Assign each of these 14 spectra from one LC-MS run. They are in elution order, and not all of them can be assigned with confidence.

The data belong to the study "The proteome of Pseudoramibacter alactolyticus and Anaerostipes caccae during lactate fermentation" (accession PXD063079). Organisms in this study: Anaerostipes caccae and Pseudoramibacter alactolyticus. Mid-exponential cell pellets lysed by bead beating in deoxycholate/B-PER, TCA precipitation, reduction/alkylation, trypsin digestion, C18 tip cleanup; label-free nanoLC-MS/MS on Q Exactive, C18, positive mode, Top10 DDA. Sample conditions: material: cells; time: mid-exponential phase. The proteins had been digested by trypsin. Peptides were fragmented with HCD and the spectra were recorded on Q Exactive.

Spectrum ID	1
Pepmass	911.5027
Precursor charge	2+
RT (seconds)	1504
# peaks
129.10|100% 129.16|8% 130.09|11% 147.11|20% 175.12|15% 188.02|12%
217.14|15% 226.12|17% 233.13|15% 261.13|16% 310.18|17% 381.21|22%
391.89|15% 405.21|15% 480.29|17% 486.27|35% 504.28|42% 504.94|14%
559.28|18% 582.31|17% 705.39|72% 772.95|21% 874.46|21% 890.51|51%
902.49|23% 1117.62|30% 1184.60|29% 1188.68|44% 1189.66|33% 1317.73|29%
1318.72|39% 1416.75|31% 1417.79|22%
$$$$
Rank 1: EFKVEANIGKPQVAYK as its M+1 isotope (high)
Molecular formula: C84H133N21O24; Intensity explained: 66%
Interpreted peaks:
ion	m/z
y1-H2O	129.10
y1-NH3	130.09
y1	147.11
int PQ	226.12
y2	310.18
y3	381.21
b3	405.21
y4	480.29
b4-H2O	486.27
b4	504.28
int PQVAY	559.28
y6	705.39
y14^2	772.95
y8	890.51
precursor-NH3^2	902.49
y10	1117.62
y11	1188.68
y12	1317.73

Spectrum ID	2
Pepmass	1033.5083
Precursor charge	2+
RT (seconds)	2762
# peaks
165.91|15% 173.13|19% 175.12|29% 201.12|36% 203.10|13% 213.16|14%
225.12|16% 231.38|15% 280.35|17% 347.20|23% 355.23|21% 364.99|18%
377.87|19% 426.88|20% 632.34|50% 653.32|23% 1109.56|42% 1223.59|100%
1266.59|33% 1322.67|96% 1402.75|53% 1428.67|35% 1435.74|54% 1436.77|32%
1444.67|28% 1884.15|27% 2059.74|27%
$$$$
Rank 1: N[Deamidated]GANC[Carbamidomethyl]LLVNYNTVGLDATR (very low); or NGANC[Carbamidomethyl]LLVNYNTVGLDATR as its M+1 isotope (very low); or NGAN[Deamidated]C[Carbamidomethyl]LLVNYNTVGLDATR (very low)
A deamidated peptide is hard to tell from a heavier isotope of the unmodified one.
Interpreted peaks (best match):
ion	m/z
int TV-CO	173.13
y1	175.12
int TV	201.12
int LV	213.16
y3	347.20
y6	632.34
y12-NH3^2	653.32
y10	1109.56
y11	1223.59
y12	1322.67
y13	1435.74

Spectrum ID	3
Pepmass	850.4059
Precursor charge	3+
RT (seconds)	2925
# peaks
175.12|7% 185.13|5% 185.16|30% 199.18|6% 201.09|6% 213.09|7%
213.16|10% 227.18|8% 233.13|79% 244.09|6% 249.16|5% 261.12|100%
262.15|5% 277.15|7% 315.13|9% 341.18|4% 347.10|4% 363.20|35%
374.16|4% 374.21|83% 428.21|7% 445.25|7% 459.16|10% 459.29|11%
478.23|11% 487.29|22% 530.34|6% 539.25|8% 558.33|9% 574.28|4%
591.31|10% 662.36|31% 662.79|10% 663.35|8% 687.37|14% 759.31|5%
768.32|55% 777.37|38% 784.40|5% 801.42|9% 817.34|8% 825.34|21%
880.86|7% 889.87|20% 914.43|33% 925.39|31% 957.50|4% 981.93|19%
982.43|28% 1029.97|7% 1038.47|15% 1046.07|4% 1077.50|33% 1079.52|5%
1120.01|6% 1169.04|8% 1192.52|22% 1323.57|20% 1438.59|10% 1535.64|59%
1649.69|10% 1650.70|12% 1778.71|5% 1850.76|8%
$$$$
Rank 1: LVPYLLAENPDMDYHDALDTSR as its M+1 isotope (high)
Molecular formula: C112H170N28O38S; Intensity explained: 87%
Interpreted peaks:
ion	m/z
y1	175.12
int LA	185.13
a2	185.16
int LL-CO	199.18
int AE	201.09
int PD	213.09
b2	213.16
int LL	227.18
int PY-CO	233.13
int EN	244.09
int YL-CO	249.16
int PY	261.12
y2	262.15
int YL	277.15
int AEN	315.13
y3	363.20
int PYL	374.21
int LAEN	428.21
int PDMD	459.16
y4	478.23
int PYLL	487.29
y9^2	539.25
y5-NH3	574.28
y5	591.31
int PYLLAE	687.37
y13-H2O^2	759.31
y13^2	768.32
y7	777.37
y14^2	825.34
y15-H2O^2	880.86
y15^2	889.87
y8	914.43
y16^2	925.39
y17^2	981.93
y17^2+i	982.43
y18-NH3^2	1029.97
y18^2	1038.47
y9	1077.50
y19^2	1120.01
y10	1192.52
y11	1323.57
y12	1438.59
y13	1535.64
y14	1649.69
y14+i	1650.70
y15	1778.71

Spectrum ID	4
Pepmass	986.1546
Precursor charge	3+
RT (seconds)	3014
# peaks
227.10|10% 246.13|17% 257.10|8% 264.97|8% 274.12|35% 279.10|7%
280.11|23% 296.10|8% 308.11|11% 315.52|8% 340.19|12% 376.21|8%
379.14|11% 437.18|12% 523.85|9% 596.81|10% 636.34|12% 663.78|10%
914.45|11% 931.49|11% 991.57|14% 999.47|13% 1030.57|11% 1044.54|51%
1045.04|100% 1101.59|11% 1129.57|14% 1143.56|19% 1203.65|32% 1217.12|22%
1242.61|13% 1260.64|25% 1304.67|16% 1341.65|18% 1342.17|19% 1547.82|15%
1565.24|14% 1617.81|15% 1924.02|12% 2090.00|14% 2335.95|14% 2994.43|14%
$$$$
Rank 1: LC[Carbamidomethyl]YSSSGIPELMANQTPDKVQSFLNR as its M+1 isotope (fairly high)
Molecular formula: C127H203N35O42S2; Intensity explained: 50%
Interpreted peaks:
ion	m/z
a2	246.13
b2	274.12
int IPE	340.19
b3	437.18
y5	636.34
y16^2	931.49
y8	991.57
y18^2	1044.54
y18^2+i	1045.04
y20^2	1129.57
y10	1203.65
y11	1304.67
y24^2	1341.65
y14	1617.81

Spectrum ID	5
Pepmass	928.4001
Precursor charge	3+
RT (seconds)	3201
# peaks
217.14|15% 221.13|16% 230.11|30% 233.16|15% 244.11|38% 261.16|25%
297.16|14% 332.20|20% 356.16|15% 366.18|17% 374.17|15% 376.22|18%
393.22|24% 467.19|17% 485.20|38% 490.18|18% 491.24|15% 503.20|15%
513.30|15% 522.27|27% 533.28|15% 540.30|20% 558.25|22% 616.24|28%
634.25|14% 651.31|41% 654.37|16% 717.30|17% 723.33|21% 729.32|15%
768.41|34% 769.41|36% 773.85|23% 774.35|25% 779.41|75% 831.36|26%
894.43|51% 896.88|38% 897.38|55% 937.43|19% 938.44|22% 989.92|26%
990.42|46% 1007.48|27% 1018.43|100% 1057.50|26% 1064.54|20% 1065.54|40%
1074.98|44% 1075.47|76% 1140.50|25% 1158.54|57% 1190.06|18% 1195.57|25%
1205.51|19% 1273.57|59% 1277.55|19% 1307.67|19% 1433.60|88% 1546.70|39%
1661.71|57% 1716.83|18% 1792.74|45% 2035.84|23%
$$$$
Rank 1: TGAGSEMLGWMDLC[Carbamidomethyl]DTYDKEEFAR as its M+1 isotope (high)
Molecular formula: C118H176N30O42S3; Intensity explained: 65%
Interpreted peaks:
ion	m/z
b3	230.11
int GW	244.11
b5-H2O	356.16
b5	374.17
y3	393.22
b6-H2O	485.20
int GWMD	490.18
b6	503.20
y4	522.27
b7-H2O	616.24
b7	634.25
y5	651.31
y11^2	717.30
b8-H2O	729.32
y12^2	773.85
y12^2+i	774.35
y6	779.41
y13^2	831.36
y7	894.43
y14^2	896.88
y14^2+i	897.38
y15^2	989.92
b10	990.42
y16^2	1018.43
y8	1057.50
y17^2	1074.98
y18^2	1140.50
y9	1158.54
y10	1273.57
y11	1433.60
y12	1546.70
y13	1661.71
y14	1792.74
y16	2035.84

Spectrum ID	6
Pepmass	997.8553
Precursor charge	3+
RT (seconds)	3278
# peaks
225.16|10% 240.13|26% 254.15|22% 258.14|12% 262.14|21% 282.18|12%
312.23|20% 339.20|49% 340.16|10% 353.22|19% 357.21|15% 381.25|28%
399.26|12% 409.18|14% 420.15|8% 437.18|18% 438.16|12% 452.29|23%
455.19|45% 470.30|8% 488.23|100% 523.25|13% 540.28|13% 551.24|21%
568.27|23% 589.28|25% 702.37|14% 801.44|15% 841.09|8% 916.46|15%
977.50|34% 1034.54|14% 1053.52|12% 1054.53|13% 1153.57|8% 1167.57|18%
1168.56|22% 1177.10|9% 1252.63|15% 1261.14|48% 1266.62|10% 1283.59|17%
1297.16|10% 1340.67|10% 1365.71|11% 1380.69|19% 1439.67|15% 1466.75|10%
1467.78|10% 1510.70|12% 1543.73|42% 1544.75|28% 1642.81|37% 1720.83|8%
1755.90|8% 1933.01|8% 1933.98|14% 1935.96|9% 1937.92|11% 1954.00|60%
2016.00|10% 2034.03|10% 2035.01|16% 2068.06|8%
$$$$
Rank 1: VVISAPAGNDLPTIVYNVNHDVLTPEDK as its M+1 isotope (fairly high)
Molecular formula: C133H212N34O44; Intensity explained: 61%
Interpreted peaks:
ion	m/z
int APA	240.13
y2	262.14
b3	312.23
int PAGN	340.16
b4-H2O	381.25
b4	399.26
b5-H2O	452.29
int PAGND	455.19
b5	470.30
y4	488.23
int PAGNDL	568.27
y5	589.28
y6	702.37
y7	801.44
y8	916.46
y17^2	977.50
y9	1053.52
y9+i	1054.53
y10	1167.57
y21-NH3^2	1168.56
y21^2	1177.10
y23-NH3^2	1252.63
y23^2	1261.14
y11	1266.62
y12	1380.69
y13	1543.73
y14	1642.81
y15	1755.90
y17-H2O	1935.96
y17	1954.00

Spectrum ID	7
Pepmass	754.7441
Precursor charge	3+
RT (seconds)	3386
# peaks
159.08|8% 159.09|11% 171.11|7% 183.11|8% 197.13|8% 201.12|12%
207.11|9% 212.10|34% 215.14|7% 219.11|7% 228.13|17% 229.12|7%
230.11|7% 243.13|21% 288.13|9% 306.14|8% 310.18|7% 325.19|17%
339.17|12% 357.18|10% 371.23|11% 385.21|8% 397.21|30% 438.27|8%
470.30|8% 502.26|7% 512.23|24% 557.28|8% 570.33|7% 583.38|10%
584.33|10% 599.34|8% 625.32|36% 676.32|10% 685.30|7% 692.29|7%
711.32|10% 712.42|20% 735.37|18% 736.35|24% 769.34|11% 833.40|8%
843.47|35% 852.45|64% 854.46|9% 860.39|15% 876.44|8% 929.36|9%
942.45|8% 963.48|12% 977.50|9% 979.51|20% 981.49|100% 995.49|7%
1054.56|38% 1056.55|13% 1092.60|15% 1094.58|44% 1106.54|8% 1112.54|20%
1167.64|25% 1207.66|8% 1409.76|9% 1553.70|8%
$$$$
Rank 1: IKEVLEMPNLLEVQLDSYK as its M+1 isotope (high)
Molecular formula: C102H169N23O32S; Intensity explained: 68%
Interpreted peaks:
ion	m/z
int EV-CO	201.12
int PN	212.10
int LE-CO	215.14
int NL	228.13
int EV	229.12
int LE	243.13
y2	310.18
int PNL	325.19
int EVQ-H2O	339.17
int EVQ	357.18
b3	371.23
y3	397.21
int PNLL	438.27
b4	470.30
y4	512.23
b5	583.38
b10^2	584.33
y5	625.32
b6	712.42
y6-H2O	735.37
y6-NH3	736.35
b7	843.47
y7	852.45
y8-H2O	963.48
y8	981.49
b9	1054.56
y9	1094.58
b10	1167.64
y10	1207.66
b12	1409.76

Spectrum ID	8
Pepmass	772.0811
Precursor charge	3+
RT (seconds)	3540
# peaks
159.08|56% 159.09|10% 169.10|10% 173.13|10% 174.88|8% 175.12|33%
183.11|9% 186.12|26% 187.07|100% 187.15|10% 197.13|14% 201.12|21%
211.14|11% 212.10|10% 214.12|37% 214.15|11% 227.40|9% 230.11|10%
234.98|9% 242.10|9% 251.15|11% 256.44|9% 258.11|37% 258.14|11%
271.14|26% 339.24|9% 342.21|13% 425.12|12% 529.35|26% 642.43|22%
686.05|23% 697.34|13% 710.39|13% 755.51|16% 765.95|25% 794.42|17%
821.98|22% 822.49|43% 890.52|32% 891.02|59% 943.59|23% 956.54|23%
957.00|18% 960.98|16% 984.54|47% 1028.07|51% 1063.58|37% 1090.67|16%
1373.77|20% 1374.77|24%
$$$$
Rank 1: DAASGMHLRPGEFSTLLQILR as its M+2 isotope (high)
Molecular formula: C101H166N30O30S; Intensity explained: 61%
Interpreted peaks:
ion	m/z
a2	159.08
y1	175.12
b2	187.07
a3	230.11
int HL	251.15
b3	258.11
y4	529.35
y5	642.43
y6	755.51
y14^2	821.98
y14^2+i	822.49
y15^2	890.52
y15^2+i	891.02
y8	943.59
y17^2	984.54
y18^2	1028.07
y19^2	1063.58
y9	1090.67
y12	1373.77
y12+i	1374.77

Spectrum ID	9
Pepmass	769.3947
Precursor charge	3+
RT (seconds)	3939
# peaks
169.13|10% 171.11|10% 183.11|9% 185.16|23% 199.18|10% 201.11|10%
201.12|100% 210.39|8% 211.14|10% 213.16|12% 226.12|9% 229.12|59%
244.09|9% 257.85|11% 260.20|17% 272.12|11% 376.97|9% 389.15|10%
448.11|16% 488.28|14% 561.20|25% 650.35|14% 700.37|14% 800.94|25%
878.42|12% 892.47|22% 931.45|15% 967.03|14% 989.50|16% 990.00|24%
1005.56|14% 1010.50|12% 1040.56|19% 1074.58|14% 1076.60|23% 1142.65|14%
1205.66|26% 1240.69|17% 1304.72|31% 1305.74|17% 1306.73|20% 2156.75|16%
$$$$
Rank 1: DLVGDC[Carbamidomethyl]DLIVEAILEKM[Oxidation]DLK as its M+1 isotope (fairly high)
Molecular formula: C99H169N23O35S2; Intensity explained: 54%
Interpreted peaks:
ion	m/z
int LV-CO	185.16
a2	201.12
int LV	213.16
b2	229.12
y2	260.20
int VGD	272.12
int C[Carbamidomethyl]DL	389.15
int GDC[Carbamidomethyl]D	448.11
y5	650.35
y7	892.47
y17^2	989.50
y17^2+i	990.00
y8	1005.56
y9	1076.60
y10	1205.66
y11	1304.72

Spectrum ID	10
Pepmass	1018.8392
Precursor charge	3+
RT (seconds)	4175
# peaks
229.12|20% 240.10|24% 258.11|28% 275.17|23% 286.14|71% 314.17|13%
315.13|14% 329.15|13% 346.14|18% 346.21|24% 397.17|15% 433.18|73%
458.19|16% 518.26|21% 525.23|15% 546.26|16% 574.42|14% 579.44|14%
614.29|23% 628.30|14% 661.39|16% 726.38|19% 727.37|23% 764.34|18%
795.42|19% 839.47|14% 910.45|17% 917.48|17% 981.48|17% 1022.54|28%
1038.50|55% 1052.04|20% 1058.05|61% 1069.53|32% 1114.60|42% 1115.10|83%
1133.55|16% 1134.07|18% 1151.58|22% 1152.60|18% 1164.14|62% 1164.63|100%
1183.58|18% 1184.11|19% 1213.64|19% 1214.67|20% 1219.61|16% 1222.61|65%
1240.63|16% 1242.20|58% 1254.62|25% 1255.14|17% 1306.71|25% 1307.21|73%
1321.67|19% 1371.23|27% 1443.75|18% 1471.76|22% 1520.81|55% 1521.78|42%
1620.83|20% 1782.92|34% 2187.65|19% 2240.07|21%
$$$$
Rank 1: DLGM[Oxidation]IAATYGYVYVAQ[Deamidated]VAIGADKNQFMK (fairly high)
Molecular formula: C138H212N32O42S2; Intensity explained: 31%
Interpreted peaks:
ion	m/z
b2	229.12
b3	286.14
b4	433.18
a5	518.26
b5	546.26
y6	795.42
y7	910.45
y8	981.48
y9	1038.50
y19^2	1052.04
y20^2	1133.55
y10	1151.58
y21^2	1184.11
y22^2	1219.61
y11	1222.61
y23^2	1255.14
y12	1321.67
y14	1521.78
y15	1620.83

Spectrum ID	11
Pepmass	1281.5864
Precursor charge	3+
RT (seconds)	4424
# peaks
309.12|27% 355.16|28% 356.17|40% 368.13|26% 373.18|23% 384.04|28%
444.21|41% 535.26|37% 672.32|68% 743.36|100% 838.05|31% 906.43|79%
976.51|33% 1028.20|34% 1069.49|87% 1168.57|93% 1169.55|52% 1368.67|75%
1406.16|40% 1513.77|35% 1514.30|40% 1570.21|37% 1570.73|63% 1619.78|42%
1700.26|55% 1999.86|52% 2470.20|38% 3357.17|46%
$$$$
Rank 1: SGLDAC[Carbamidomethyl]VDTIEN[Deamidated]VAHFISANEDDSIVYYAHC[Carbamidomethyl]ISR (low); or SGLDAC[Carbamidomethyl]VDTIENVAHFISAN[Deamidated]EDDSIVYYAHC[Carbamidomethyl]ISR (very low); or SGLDAC[Carbamidomethyl]VDTIENVAHFISANEDDSIVYYAHC[Carbamidomethyl]ISR as its M+1 isotope (very low)
A deamidated peptide is hard to tell from a heavier isotope of the unmodified one.
Interpreted peaks (best match):
ion	m/z
b4-H2O	355.16
b4	373.18
b5	444.21
y4	535.26
y5	672.32
y6	743.36
y7	906.43
y8	1069.49
y9	1168.57
y11	1368.67
y24^2	1406.16
y27^2	1570.73
y29^2	1700.26
y17	1999.86

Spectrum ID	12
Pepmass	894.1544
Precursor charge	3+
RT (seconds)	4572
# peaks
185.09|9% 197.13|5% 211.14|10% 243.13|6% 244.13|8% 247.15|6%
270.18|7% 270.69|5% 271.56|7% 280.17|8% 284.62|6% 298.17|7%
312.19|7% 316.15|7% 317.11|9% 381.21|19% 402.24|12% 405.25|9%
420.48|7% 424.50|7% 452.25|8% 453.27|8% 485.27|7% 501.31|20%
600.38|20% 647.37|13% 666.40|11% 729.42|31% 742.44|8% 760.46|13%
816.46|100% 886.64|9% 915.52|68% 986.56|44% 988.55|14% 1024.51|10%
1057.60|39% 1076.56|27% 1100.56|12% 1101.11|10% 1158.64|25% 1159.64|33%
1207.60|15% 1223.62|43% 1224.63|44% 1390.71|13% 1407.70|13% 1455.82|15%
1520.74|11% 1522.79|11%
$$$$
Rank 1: KYLELLSNDFPSITAAVSEVVNLR as its M+2 isotope (high)
Molecular formula: C121H196N30O38; Intensity explained: 74%
Interpreted peaks:
ion	m/z
int PS	185.09
int LE	243.13
int TAA	244.13
int SND	317.11
y3	402.24
b3	405.25
y9-NH3^2	485.27
y4	501.31
y5	600.38
b5	647.37
y6	729.42
b6-H2O	742.44
b6	760.46
y7	816.46
y8	915.52
y9	986.56
y10	1057.60
b9	1076.56
y11	1158.64
y11+i	1159.64
b10	1223.62
b10+i	1224.63
b12-NH3	1390.71
b12	1407.70
y14	1455.82

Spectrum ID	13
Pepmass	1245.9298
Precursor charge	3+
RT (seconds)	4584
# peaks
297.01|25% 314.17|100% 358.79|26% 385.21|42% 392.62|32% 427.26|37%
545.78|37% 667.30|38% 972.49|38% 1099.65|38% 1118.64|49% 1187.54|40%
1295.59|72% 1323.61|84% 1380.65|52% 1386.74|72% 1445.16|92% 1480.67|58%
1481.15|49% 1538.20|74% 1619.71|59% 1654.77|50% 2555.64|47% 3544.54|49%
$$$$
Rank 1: LAELAYNAELGGPEC[Carbamidomethyl]SDEELADALIAEIEAMN[Deamidated]RR as its M+1 isotope (low); or LAELAYNAELGGPEC[Carbamidomethyl]SDEELADALIAEIEAMNRR as its M+2 isotope (very low)
A deamidated peptide is hard to tell from a heavier isotope of the unmodified one.
Interpreted peaks (best match):
ion	m/z
b3	314.17
int AELA	385.21
b4	427.26
y23^2	1295.59
y25^2	1380.65
y26^2	1445.16
y27^2	1480.67
y30^2	1654.77

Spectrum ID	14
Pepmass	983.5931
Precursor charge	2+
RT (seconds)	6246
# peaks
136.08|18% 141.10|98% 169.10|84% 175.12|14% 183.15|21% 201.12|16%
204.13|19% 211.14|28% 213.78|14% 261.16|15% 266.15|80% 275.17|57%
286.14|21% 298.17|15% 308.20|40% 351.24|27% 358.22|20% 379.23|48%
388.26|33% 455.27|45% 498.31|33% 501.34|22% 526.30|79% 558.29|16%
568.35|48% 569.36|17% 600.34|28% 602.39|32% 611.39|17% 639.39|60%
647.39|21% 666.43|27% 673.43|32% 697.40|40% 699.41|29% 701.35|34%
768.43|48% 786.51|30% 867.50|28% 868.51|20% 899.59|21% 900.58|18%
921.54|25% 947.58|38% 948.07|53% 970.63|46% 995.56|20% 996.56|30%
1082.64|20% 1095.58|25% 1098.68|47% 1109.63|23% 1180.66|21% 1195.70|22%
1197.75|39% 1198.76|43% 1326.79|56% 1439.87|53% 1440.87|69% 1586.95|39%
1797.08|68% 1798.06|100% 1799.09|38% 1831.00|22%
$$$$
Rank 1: APPLFIEVQAILATLLAGK as its M+1 isotope (high)
Molecular formula: C94H157N21O24; Intensity explained: 72%
Interpreted peaks:
ion	m/z
a2	141.10
b2	169.10
int PL-CO	183.15
y2	204.13
int PL	211.14
int LF	261.16
b3	266.15
y3	275.17
int PPL	308.20
a4	351.24
b4	379.23
y4	388.26
int PPLF	455.27
a5	498.31
y5	501.34
b5	526.30
int PPLFI	568.35
int PLFIE	600.34
y6	602.39
a6	611.39
b6	639.39
y7	673.43
int PLFIEV	699.41
b7	768.43
y8	786.51
b8	867.50
y9	899.59
y18^2	947.58
y18^2+i	948.07
y10	970.63
b9	995.56
y11	1098.68
y12	1197.75
y12+i	1198.76
y13	1326.79
y14	1439.87
y14+i	1440.87
y15	1586.95
y17	1797.08